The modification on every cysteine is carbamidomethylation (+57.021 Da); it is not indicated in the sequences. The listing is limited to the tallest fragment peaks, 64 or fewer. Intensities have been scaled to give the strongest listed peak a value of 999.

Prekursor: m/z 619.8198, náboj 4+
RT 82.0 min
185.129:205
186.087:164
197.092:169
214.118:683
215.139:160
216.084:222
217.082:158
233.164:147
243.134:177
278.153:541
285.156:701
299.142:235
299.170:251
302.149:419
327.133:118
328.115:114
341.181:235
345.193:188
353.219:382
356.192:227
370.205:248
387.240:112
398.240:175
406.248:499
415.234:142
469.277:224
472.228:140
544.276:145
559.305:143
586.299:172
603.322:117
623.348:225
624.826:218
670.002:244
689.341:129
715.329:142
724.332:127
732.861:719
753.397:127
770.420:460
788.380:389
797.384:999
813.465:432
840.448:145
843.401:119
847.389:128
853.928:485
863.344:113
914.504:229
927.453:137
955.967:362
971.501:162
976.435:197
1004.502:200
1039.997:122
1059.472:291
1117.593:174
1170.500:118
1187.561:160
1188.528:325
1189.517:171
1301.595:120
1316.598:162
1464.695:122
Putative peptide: no peptide assigned

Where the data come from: Organism of origin: Streptococcus mutans serotype C. Sample conditions: material: cytoplasmic membrane; medium: Terleckyj defined medium; genotype: wild type. Proteins were cut into peptides with trypsin. Note that the instrument was Q Exactive HF.